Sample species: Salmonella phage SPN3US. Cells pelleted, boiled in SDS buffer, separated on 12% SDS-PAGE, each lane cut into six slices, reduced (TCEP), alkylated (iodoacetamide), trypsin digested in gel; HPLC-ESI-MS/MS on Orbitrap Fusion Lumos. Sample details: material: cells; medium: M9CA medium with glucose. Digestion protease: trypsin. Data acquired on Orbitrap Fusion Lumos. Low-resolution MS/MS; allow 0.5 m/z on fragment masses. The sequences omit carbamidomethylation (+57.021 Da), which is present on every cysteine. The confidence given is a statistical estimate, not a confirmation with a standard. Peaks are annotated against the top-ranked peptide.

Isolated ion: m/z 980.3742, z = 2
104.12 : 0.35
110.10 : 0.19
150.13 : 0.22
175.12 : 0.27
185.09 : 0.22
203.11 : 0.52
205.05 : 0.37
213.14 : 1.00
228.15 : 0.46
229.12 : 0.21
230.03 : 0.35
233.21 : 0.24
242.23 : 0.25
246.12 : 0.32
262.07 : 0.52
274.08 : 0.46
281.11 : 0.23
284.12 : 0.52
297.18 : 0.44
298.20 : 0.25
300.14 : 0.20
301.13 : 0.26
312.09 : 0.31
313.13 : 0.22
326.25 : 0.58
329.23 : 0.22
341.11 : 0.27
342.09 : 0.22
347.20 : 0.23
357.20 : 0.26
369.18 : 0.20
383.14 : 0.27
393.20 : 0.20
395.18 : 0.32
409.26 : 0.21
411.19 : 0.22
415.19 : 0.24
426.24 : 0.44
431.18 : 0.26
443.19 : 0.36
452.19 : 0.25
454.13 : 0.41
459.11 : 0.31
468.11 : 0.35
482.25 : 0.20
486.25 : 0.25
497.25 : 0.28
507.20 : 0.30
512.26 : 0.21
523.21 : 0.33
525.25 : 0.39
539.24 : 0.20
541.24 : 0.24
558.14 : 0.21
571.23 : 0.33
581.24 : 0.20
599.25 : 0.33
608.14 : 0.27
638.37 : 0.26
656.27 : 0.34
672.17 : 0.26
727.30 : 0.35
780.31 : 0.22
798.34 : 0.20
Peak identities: 104.12 = immonium M; 150.13 = y1; 175.12 = a2; 185.09 = b2-H2O; 203.11 = b2; 246.12 = a3; 274.08 = b3; 297.18 = y2; 411.19 = y4; 468.11 = b5-H2O; 486.25 = b5; 558.14 = y5; 571.23 = a6; 581.24 = b6-H2O; 599.25 = b6; 656.27 = b7; 672.17 = y7; 727.30 = b8; 780.31 = b9-H2O; 798.34 = b9
Interpretation: SDAPDLGAAGGMGGMGGM[Oxidation]GGM[Oxidation]M
Posterior probability: 0.90
PTMs: oxidation on M18 and oxidation on M21
Error: +1.9 ppm
Bonds covered: 12 of 21
Neutral mass: 1958.734 Da